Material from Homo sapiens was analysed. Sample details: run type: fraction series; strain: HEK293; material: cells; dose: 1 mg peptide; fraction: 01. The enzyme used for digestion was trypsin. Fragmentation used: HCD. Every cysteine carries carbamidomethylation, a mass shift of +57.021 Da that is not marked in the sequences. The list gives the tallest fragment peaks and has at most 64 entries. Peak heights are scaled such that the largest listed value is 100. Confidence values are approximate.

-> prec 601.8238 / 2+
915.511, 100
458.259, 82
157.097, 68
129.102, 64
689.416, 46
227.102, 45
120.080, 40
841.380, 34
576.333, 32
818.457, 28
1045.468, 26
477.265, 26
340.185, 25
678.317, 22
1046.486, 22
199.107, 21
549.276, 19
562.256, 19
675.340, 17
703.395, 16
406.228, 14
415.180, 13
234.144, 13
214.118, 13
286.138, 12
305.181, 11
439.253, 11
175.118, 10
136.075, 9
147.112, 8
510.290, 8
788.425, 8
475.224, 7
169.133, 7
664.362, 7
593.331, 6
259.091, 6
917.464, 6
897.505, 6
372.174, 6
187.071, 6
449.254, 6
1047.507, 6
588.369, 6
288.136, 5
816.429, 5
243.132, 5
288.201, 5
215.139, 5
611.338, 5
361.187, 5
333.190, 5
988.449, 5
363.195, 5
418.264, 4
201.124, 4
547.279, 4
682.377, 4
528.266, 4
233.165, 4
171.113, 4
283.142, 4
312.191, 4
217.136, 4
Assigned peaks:
- y1 +K, 147.112
- y2 +S, 234.144
- y3 +A, 305.181
- y4 +T, 406.228
- y5 +A, 477.265
- y6 +V, 576.333
- y7 +I, 689.416
- y8 +E, 818.457
- y9 +P, 915.511
- y9++, 458.259
- b1 +(carb)-L, 157.097
- b2 +M, 288.136
- y9-H2O, 897.505
- y9-H2O++, 449.254
- a1, 129.102
- internal VA, 171.113
- internal PE-CO, 199.107
- internal EI-CO, 215.139
- internal PE, 227.102
- internal EI, 243.132
- internal PEI, 340.185
- internal PEIV, 439.253
- internal PEIVA, 510.290
- internal PEIVAT, 611.338
Leading candidate: (carb)-LMPEIVATASK
Assignment confidence: confident
Molecular formula: C52H91N13O17S
Intensity explained: 61%
Bonds covered: 10 of 10
Protein match: Stalled ribosome sensor GCN1 (GCN1, Q92616)
Location: 1735-1745
Organism: Homo sapiens
Stretches of unproven order: none